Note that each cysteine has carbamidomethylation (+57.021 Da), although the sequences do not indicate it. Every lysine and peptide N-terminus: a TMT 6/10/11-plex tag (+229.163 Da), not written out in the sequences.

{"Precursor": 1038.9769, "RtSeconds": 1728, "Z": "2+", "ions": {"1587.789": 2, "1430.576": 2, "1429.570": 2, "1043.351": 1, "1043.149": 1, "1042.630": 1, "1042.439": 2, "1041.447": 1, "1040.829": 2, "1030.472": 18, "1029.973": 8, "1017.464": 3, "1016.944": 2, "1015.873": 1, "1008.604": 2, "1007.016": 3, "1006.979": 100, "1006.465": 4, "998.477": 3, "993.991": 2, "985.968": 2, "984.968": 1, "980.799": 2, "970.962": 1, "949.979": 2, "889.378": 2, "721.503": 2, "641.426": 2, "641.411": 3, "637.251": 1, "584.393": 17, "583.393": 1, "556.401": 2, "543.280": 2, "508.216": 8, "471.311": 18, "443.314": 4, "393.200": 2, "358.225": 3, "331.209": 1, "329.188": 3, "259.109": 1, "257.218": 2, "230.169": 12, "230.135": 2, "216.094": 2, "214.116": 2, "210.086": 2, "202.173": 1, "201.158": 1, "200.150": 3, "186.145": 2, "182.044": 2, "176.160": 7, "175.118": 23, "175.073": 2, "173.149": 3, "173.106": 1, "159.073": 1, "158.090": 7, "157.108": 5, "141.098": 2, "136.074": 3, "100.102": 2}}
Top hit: AGLIGSCTNSSYEDM[+15.9949]AR
Confidence in the match: high
Modified residues: oxidation on M15
Chemical formula: C81[13C]4H138N23[15N]O32S2
Bonds covered: 7 of 16
Source protein: Mitochondrial aconitate hydratase (HaLaN_32991, A0A6A0AP04)
Residues: 56-72
Measured neutral mass: 2075.939 Da
Order taken from the database: A1-G2, S6-Y12, D14-A16
Peak annotations: Imm-Y = 136.074; y1-H2O = 157.108; y1-NH3 = 158.090; y1 = 175.118; intact tag = 230.169; b2 = 358.225; a3 = 443.314; b3 = 471.311; y4 = 508.216; a4 = 556.401; b4 = 584.393; y5 = 637.251; b5 = 641.426; precursor-CH4SO++ = 1006.979; precursor-H2O++ = 1029.973; precursor-NH3++ = 1030.472

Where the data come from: Sample conditions: organism: Haematococcus pluvialis; material: extracellular vesicles from culture medium; treatment: high light (350 µmol/m2/s) and sodium acetate (45 mM) stress; extract: exosome protein extraction kit, tryptic peptides; method: TMT labelling, HPLC fractionation, LC-MS/MS. Enzymatic digestion was performed using trypsin.